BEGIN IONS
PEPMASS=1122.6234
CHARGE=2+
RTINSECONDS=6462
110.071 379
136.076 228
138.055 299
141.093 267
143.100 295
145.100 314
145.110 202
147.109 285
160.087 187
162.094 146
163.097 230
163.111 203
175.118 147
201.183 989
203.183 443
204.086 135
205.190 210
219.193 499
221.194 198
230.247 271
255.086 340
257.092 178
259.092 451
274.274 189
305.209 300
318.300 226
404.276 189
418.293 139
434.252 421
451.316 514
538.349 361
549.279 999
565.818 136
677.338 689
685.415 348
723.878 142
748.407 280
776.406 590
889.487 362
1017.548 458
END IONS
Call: [+304.2054]-EDQVIQLMNAIFSK[+304.2054] (prob. 0.99)
PTMs: an iTRAQ 8-plex tag on the N-terminus and an iTRAQ 8-plex tag on K14; Formula: C86[13C]14H166N24[15N]2O29S; Monoisotopic mass: 2243.2445 Da; Backbone bonds with an ion: 9 of 13; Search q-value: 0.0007; Organism: Homo sapiens; Order taken from the database: L7-I11
Peak assignments: cleaved tag at 305.209 | b1 at 434.252 | y1 at 451.316 | y2 at 538.349 | b2 at 549.279 | b3 at 677.338 | y3 at 685.415 | a4 at 748.407 | b4 at 776.406 | b5 at 889.487 | b6 at 1017.548

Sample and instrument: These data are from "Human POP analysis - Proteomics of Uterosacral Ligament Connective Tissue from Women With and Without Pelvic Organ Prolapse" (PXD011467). Sample organism: Homo sapiens. Sample conditions: material: uterosacral ligament connective tissue. Proteolysis: trypsin. For these measurements the instrument was Q Exactive.